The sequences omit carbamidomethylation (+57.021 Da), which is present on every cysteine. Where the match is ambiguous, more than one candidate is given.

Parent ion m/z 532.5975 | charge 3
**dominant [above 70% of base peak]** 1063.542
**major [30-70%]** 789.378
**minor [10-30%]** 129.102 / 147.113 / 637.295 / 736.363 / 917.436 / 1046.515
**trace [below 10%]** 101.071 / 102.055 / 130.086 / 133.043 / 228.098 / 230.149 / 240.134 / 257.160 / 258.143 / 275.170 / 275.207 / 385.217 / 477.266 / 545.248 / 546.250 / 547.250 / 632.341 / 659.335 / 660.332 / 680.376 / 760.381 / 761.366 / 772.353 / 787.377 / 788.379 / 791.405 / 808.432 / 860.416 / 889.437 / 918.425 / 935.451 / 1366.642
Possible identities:
* TKIEECVVCSDKK [0.99]
Modifications: only the fixed ones
Chemical formula: C65H114N18O24S2
Calculated mass: 1594.7695 Da
Explained intensity: 23%
Cleavages seen: 6 of 12
Neutral mass: 1594.771 Da
Identified fragments: 147.113 is y(1); 275.207 is y(2); 477.266 is y(4); 637.295 is y(5); 736.363 is y(6); 1366.642 is y(11); 230.149 is b(2); 860.416 is b(7); 129.102 is y(1)-H2O; 130.086 is y(1)-NH3; 102.055 is E immonium; 133.043 is C(cam) immonium

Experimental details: Peptides were produced with trypsin as the protease. Data acquired on Orbitrap Fusion Lumos.